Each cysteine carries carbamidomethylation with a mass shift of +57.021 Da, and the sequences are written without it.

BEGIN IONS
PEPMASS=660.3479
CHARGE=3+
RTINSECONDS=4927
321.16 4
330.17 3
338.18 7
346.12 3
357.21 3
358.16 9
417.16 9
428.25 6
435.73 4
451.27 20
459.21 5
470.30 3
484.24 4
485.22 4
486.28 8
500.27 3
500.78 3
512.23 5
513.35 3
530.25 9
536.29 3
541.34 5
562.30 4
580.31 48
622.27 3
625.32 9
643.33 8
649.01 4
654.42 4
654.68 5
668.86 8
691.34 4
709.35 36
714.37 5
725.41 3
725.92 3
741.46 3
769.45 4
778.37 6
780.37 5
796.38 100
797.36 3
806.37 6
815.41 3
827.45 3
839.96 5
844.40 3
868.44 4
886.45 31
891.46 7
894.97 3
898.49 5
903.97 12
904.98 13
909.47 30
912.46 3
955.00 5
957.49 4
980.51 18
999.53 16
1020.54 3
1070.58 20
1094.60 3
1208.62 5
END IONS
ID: ATEN(deam)ILKDIALSEELYR
Assignment confidence: confident, 98%
Mods: deamidation on N4
Formula: C87H143N21O31
Calculated monoisotopic mass: 1978.0259 Da
Mass error: -2.0 ppm
Share of listed intensity explained: 79%
Bonds covered: 13 of 16
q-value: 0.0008
Neutral mass: 1978.022 Da
Stretches of unproven order: A1-T2, E3-N4, Y16-R17
Identified fragments: 796.38 [y6], 580.31 [y4], 709.35 [y5], 886.45 [b8], 909.47 [y7], 451.27 [y3], 1070.58 [b10], 980.51 [y8], 999.53 [b9], 903.97 [y15^2], 530.25 [b5], 358.16 [internal EN(deam)I], 625.32 [b6-H2O], 417.16 [b4], 643.33 [b6], 668.86 [y11^2], 338.18 [y2], 891.46 [y7-H2O], 428.25 [internal KDIA], 778.37 [y6-H2O], 1208.62 [y10], 512.23 [b5-H2O], 459.21 [internal TEN(deam)I], 691.34 [y5-H2O], 868.44 [b8-H2O], 562.30 [y4-H2O], 321.16 [y2-NH3], 346.12 [internal TEN(deam)], 330.17 [internal LSE], 470.30 [internal N(deam)ILK], 894.97 [y15-H2O^2], 500.78 [b9^2 M+1], 357.21 [internal LKD], 725.41 [y12^2], 500.27 [b9^2]

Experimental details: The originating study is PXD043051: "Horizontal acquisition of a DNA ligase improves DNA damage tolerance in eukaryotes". Source species: Adineta vaga. Sample conditions: material: whole animal soluble protein extract. Protease: trypsin. Which instrument? timsTOF Pro.